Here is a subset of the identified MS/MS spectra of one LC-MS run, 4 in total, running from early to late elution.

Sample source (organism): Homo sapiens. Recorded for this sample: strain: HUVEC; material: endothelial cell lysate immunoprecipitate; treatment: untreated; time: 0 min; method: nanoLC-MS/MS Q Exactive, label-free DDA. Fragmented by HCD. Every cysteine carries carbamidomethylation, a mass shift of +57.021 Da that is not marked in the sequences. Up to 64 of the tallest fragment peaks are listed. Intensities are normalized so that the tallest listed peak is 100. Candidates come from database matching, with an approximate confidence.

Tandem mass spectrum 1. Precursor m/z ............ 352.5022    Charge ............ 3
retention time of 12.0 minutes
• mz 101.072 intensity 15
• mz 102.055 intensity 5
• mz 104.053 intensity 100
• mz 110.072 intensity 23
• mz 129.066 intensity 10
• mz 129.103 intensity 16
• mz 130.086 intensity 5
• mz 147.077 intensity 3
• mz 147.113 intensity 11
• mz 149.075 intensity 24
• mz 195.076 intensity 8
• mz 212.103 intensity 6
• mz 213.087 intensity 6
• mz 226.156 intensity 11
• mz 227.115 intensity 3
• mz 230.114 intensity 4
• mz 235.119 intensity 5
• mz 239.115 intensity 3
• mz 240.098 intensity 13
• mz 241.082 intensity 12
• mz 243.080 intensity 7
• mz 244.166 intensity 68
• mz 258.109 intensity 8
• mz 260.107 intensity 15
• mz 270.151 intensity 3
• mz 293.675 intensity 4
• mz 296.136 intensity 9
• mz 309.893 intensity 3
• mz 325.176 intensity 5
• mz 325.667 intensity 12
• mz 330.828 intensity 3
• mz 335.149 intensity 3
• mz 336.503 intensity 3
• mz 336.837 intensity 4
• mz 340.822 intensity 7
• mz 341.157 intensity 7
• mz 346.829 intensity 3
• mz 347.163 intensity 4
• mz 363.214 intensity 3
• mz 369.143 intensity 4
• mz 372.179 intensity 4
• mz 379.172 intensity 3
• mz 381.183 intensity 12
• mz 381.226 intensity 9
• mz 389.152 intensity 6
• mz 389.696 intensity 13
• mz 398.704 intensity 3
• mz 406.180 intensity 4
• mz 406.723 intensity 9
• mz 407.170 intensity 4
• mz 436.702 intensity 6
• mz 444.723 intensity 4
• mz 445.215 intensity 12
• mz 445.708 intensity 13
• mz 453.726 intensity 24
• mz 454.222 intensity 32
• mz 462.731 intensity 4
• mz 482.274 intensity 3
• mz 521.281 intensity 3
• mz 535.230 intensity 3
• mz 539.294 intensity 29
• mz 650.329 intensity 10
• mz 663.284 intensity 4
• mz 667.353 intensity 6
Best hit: MQEQGTHPK (90%)
Molecular formula: C43H70N14O15S; Mass error: -1.7 ppm; Protein: Myosin-9 (MYH9, P35579); Residues the ladder does not order: none
Fragment annotation: imm(Q) 101.07; imm(E) 102.06; imm(M) 104.05; imm(H) 110.07; y1-H2O+ 129.10; y1-NH3+ 130.09; y1+ 147.11; y2-H2O+ 226.16; int. QE-CO 230.11; int. HP 235.12; int. TH 239.12; int. QE-H2O 240.10; b2-NH3+ 243.08; y2+ 244.17; int. QE 258.11; b2+ 260.11; y5++ 270.15; int. GTH 296.14; y6-H2O++ 325.18; y6-NH3++ 325.67; precursor-NH3+++ 346.83; y3-H2O+ 363.21; y3+ 381.23; b3+ 389.15; y7-H2O++ 389.70; y7++ 398.70; y8-H2O++ 453.73; y8-NH3++ 454.22; y8++ 462.73; y4+ 482.27; y5-H2O+ 521.28; y5+ 539.29; y6-NH3+ 650.33; y6+ 667.35

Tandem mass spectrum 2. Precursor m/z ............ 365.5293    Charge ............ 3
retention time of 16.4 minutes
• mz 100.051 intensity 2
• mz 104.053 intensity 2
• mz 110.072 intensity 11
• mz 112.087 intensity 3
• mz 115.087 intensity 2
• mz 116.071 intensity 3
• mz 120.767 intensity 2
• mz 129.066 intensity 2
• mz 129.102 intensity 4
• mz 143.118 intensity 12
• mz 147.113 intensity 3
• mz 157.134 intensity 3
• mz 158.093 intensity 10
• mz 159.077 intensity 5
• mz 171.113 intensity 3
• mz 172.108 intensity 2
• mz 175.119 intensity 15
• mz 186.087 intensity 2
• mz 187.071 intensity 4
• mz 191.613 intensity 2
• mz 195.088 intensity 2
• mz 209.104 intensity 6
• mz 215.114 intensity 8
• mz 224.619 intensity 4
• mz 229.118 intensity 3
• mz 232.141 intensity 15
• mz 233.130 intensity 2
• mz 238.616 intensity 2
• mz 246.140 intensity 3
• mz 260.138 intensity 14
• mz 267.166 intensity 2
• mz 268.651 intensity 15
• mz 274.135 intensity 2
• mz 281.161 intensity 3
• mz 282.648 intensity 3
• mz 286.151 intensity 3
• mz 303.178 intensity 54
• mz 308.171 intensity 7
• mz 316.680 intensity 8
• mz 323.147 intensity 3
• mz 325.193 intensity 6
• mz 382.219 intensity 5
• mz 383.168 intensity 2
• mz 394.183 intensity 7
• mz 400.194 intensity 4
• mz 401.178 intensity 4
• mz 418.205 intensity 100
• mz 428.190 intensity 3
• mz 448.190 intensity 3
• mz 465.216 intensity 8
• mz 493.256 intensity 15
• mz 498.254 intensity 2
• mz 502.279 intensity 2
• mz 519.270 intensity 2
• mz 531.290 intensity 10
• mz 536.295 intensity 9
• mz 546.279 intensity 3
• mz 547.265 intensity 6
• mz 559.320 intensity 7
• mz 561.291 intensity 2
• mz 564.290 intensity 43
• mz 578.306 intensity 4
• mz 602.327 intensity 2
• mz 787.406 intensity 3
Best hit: VAHGQALDAGR (99%)
Molecular formula: C45H75N17O15; Mass error: +2.9 ppm; Protein: Breast cancer anti-estrogen resistance protein 1 (BCAR1, P56945); Residues the ladder does not order: G4-Q5
Fragment annotation: imm(H) 110.07; imm(R-NH3) 112.09; int. AG 129.07; a2+ 143.12; y1-NH3+ 158.09; int. DA-CO 159.08; b2+ 171.11; y1+ 175.12; int. GQ 186.09; int. DA 187.07; int. HG 195.09; int. AH 209.10; y2-NH3+ 215.11; int. LD 229.12; y2+ 232.14; b5-NH3++ 238.62; b6-NH3++ 274.14; b6++ 282.65; y3-NH3+ 286.15; y3+ 303.18; b3+ 308.17; int. HGQ 323.15; int. AHGQ 394.18; y4-H2O+ 400.19; y4-NH3+ 401.18; y4+ 418.21; b5+ 493.26; y10++ 498.25; y5+ 531.29; a6+ 536.30; b6-H2O+ 546.28; b6-NH3+ 547.27; b6+ 564.29; y6+ 602.33; y8+ 787.41

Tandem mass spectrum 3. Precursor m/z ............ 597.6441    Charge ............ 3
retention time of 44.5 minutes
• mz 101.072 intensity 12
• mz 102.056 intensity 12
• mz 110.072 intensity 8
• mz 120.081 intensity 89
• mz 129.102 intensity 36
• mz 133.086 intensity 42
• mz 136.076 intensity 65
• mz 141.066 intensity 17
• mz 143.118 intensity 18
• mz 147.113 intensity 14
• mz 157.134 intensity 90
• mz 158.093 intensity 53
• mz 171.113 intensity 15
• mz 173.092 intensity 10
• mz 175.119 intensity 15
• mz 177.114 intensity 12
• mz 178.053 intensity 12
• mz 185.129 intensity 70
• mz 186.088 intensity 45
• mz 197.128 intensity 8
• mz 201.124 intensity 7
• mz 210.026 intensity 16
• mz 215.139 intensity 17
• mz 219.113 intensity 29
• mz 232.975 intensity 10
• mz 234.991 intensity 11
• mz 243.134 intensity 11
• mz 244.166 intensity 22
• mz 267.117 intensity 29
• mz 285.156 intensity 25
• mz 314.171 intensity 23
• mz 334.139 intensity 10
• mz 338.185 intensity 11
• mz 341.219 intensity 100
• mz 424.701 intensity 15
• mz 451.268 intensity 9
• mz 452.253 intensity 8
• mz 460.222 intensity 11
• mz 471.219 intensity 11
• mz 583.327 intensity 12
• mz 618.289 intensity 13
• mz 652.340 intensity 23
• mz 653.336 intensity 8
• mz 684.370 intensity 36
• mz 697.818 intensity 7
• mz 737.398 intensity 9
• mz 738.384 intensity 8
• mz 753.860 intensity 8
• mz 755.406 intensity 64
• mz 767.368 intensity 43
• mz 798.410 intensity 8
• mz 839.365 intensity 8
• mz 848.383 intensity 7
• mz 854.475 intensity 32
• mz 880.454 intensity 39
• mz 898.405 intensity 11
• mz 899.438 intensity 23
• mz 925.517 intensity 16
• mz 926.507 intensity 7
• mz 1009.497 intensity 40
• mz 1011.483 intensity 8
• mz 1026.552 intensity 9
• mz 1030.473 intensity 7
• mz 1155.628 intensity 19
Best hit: NAVDAFFTAVATNQPPK (99%)
Molecular formula: C81H123N21O25; Mass error: +5.9 ppm; Protein: Breast cancer anti-estrogen resistance protein 1 (BCAR1, P56945); Residues the ladder does not order: N1-A2, D4-A5, N13-Q14
Fragment annotation: imm(Q) 101.07; imm(F) 120.08; y1-H2O+ 129.10; y1+ 147.11; a2+ 158.09; y3++ 171.11; int. TA 173.09; b2+ 186.09; int. AF 219.11; y2+ 244.17; b3+ 285.16; int. DAF 334.14; y3+ 341.22; y4-H2O+ 451.27; y4-NH3+ 452.25; b5+ 471.22; y5+ 583.33; b6+ 618.29; y12-NH3++ 652.34; y6+ 684.37; y7-H2O+ 737.40; y7-NH3+ 738.38; y7+ 755.41; y8+ 854.48; y9+ 925.52; y10+ 1026.55

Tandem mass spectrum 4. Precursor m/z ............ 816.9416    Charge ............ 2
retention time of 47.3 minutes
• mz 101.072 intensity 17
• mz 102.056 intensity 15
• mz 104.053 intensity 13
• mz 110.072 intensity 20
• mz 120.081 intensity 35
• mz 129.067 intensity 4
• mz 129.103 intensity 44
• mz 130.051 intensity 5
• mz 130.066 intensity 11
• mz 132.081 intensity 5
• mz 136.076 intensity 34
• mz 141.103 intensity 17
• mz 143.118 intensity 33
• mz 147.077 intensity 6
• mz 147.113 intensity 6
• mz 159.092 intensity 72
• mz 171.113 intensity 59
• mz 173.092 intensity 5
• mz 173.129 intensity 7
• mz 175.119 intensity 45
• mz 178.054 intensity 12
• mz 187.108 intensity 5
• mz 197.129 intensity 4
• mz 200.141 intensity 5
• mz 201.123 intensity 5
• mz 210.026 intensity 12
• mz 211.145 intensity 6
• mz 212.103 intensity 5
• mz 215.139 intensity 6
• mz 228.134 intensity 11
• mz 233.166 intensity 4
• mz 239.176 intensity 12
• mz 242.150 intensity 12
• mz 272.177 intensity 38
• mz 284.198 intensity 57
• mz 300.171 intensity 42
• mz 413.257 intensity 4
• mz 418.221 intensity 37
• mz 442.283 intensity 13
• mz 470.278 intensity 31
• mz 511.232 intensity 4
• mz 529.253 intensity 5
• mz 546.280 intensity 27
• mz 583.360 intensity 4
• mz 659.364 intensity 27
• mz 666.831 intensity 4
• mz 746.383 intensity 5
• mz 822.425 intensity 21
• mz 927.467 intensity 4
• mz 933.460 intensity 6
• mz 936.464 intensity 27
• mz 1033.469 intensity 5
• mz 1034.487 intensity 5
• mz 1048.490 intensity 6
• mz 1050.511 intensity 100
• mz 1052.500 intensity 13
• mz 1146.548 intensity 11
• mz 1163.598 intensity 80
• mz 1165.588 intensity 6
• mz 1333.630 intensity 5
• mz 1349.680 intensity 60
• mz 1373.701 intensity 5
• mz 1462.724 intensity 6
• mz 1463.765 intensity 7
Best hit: AVIWLNNYLQGWR (99%)
Molecular formula: C78H113N21O18; Mass error: +7.0 ppm; Protein: ATP-binding cassette sub-family F member 1 (ABCF1, Q8NE71); Residues the ladder does not order: A1-V2, G11-W12
Fragment annotation: imm(Q) 101.07; imm(Y) 136.08; a2+ 143.12; imm(W) 159.09; b2+ 171.11; y1+ 175.12; int. LN-CO 200.14; int. LN 228.13; int. LQ 242.15; int. IW-CO 272.18; b3+ 284.20; int. IW 300.17; int. IWL 413.26; y3+ 418.22; a4+ 442.28; b4+ 470.28; y4-NH3+ 529.25; y4+ 546.28; b5+ 583.36; y5+ 659.36; y10-NH3++ 666.83; y6+ 822.43; y7+ 936.46; y8+ 1050.51; y9+ 1163.60; y10+ 1349.68